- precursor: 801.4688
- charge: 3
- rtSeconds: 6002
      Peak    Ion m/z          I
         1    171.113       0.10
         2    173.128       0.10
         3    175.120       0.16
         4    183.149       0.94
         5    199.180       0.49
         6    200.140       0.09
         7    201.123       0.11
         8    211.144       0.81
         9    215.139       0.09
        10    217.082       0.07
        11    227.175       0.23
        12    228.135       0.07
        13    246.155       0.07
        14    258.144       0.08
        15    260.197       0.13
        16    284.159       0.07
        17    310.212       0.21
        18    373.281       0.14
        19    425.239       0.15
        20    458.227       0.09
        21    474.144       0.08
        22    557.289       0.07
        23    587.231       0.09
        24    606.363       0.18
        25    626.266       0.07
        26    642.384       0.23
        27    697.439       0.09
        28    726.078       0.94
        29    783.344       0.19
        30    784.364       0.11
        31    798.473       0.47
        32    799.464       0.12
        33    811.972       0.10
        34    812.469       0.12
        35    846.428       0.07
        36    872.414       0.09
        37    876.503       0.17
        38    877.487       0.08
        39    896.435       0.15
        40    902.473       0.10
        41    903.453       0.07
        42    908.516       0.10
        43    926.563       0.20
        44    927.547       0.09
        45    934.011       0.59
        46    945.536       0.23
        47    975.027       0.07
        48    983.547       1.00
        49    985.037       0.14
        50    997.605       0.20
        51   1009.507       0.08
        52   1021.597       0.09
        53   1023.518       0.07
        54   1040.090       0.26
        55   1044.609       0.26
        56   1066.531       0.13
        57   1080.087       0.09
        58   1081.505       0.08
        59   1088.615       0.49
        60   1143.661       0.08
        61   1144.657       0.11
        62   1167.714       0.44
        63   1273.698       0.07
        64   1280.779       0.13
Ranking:
1. LLPLVDENDLIGLAKGVGPDLLK 99%
Molecular formula: C110H188N26O33
From protein: Uncharacterized protein (Esi_0042_0127, D7G0T4)
Protein's organism: Ectocarpus siliculosus
Order taken from the database: N8-D9, G12-L13, G16-V17, G18-D20, L22-K23
Interpreted peaks:
| m/z | ion |
|---|---|
| 171.11 | int(IG) |
| 183.15 | int(LP-CO) |
| 199.18 | a2 |
| 200.14 | int(AK) |
| 211.14 | int(LP) |
| 227.18 | b2 |
| 260.20 | y2 |
| 310.21 | int(PLV) |
| 373.28 | y3 |
| 425.24 | int(PLVD) |
| 474.14 | int(DEND) |
| 642.38 | y6 |
| 697.44 | y14²⁺ |
| 726.08 | y21³⁺ |
| 798.47 | y8 |
| 811.97 | y16²⁺ |
| 812.47 | y16²⁺ 13C |
| 876.50 | y17²⁺ |
| 926.56 | y9 |
| 934.01 | y18²⁺ |
| 975.03 | y19-NH3²⁺ |
| 983.55 | y19²⁺ |
| 997.61 | y10 |
| 1009.51 | b9 |
| 1040.09 | y20²⁺ |
| 1080.09 | y21-NH3²⁺ |
| 1088.62 | y21²⁺ |
| 1167.71 | y12 |
| 1280.78 | y13 |

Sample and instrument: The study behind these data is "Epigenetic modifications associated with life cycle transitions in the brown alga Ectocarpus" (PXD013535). Organism: Ectocarpus siliculosus. Recorded for this sample: strain: Ec32; material: histones from isolated nuclei; extract: acid-extracted histones, SDS-PAGE gel band, protease digest. Protease for the digest: trypsin. The mass spectrometer used was Q Exactive HF-X, with HCD as the fragmentation method.